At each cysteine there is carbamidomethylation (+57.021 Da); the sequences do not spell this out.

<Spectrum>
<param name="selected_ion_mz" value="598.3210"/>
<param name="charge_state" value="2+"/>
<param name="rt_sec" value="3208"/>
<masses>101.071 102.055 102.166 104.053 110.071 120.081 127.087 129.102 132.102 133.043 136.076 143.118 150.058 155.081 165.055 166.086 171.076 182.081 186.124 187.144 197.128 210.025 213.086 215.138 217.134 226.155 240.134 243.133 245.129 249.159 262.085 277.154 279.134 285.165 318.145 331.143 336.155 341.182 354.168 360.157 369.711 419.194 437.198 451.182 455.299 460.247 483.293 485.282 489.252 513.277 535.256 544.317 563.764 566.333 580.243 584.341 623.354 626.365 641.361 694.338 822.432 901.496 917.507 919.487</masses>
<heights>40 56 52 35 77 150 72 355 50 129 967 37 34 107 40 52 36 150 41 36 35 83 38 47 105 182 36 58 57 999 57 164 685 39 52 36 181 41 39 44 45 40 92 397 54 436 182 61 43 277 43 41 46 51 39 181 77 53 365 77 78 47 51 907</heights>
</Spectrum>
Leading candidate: LYPKTGVTGPY (very strong)
Modifications: none | Monoisotopic mass: 1194.6285 Da | Mass error: -0.9 ppm | Bonds covered: 7 of 10 | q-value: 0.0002 | From protein: ATP synthase peripheral stalk subunit b, mitochondrial (ATP5PB, P24539) | Location: 67-77 | Species: Homo sapiens | Measured neutral mass: 1194.627 Da
Marked peaks: internal GP-CO (127.087), imm(Y) (136.076), internal GP (155.081), y1 (182.081), internal PK (226.155), a2 (249.159), b2 (277.154), y2 (279.134), y3-H2O (318.145), y3 (336.155), y4-H2O (419.194), y4 (437.198), y9++ (460.247), internal PKTGV (483.293), internal PKTGVT (584.341), y7 (694.338), y8 (822.432), b9 (917.507), y9 (919.487)

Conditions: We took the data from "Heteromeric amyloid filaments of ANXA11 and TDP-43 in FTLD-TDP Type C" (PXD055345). The sample was taken from Homo sapiens. Experimental condition: material: prefrontal cortex, sarkosyl-insoluble filament extract; clinical group: FTLD-TDP type C; extract: sarkosyl-insoluble, chymotrypsin digest; fraction: 1. Digestion of the proteins employed chymotrypsin. Fragmentation by HCD; spectra measured on Q Exactive Plus.